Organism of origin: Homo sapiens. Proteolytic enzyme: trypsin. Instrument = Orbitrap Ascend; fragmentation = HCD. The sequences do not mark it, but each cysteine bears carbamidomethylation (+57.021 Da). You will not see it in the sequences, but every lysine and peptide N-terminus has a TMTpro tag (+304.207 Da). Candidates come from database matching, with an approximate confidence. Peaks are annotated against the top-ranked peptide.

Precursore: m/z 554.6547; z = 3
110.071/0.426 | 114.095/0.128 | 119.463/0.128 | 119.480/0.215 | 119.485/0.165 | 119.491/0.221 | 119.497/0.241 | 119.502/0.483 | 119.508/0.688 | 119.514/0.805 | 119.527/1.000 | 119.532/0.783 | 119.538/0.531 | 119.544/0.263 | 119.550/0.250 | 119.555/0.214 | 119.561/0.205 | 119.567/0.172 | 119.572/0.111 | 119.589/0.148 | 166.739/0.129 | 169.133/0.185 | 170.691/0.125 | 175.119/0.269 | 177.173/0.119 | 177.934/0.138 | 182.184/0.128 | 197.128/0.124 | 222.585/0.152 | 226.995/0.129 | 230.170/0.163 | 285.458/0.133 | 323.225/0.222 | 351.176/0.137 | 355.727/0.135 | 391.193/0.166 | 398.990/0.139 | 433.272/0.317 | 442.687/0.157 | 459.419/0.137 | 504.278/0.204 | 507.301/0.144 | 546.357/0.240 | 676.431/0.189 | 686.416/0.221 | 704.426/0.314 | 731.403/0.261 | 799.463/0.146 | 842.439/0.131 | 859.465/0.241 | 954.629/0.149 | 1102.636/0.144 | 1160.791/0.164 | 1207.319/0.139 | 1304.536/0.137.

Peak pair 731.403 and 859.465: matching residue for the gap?
Delta = 128.062; match: glutamine (Q) (residue mass 128.059).

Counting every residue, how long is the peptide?
Number of residues: 12.

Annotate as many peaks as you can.
175.119 = y1 | 391.193 = y3 | 504.278 = y4 | 731.403 = y6 | 859.465 = y7 | 433.272 = b1 | 546.357 = b2 | 704.426 = b4 | 842.439 = y7-NH3 | 686.416 = b4-H2O | 676.431 = a4

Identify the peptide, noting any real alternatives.
* QLGTVQQVISER, probability 99%

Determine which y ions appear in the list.
y1, y3, y4, y6 and y7.